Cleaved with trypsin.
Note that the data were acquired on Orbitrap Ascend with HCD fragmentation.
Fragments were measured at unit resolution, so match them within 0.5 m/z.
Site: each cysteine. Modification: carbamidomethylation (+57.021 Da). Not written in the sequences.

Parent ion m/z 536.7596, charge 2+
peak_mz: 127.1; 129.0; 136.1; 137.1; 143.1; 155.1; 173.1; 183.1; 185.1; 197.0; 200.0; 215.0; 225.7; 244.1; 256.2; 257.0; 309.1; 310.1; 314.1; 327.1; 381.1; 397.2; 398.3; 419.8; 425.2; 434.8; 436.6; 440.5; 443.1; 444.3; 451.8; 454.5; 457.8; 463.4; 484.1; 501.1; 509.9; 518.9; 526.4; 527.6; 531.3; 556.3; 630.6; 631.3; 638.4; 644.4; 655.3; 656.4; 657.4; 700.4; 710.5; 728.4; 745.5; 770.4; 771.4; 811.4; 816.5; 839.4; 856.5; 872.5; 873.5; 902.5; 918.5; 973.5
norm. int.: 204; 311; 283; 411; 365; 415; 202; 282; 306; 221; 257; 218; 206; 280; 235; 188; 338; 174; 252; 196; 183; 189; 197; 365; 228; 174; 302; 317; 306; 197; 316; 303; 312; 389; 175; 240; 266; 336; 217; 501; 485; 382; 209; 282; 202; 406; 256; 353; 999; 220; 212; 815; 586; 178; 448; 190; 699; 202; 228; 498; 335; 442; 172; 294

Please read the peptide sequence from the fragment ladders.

Precursor record: m/z 536.7596 | charge 2+ | neutral mass 1071.505 Da.

Series: y; read from: C-terminus; start: water plus a proton (19.018):
y? 185.1: +166.1 = a gap (residues unknown)
y? 314.1: +129.0 = E
y? 443.1: +129.0 = E
y? 556.3: +113.2 = L/I
y? 657.4: +101.1 = T
y? 728.4: +71.0 = A
y? 856.5: +128.1 = K/Q
From the end of the y ladder to the whole peptide (MH+): 216.0 = a gap that could be D + T, or E + S

Sequence with mass gaps: <gap 216.0>(K/Q)ATLEE<gap 166.1>. I and L are not distinguished.

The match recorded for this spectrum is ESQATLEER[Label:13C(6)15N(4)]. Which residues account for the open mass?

ES accounts for the 216.0 gap (calc. 216.075).
R[Label:13C(6)15N(4)] accounts for the 166.1 gap (calc. 166.109).
Total: 1071.507 Da calculated, 1071.505 Da from the precursor.

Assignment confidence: 99%
Peaks accounted for: 185.1 y1 | 314.1 y2 | 443.1 y3 | 556.3 y4 | 657.4 y5 | 728.4 y6 | 856.5 y7 | 425.2 y3-H2O | 839.4 y7-NH3 | 327.1 b3-H2O | 398.3 b4-H2O | 527.6 prec-H2O^2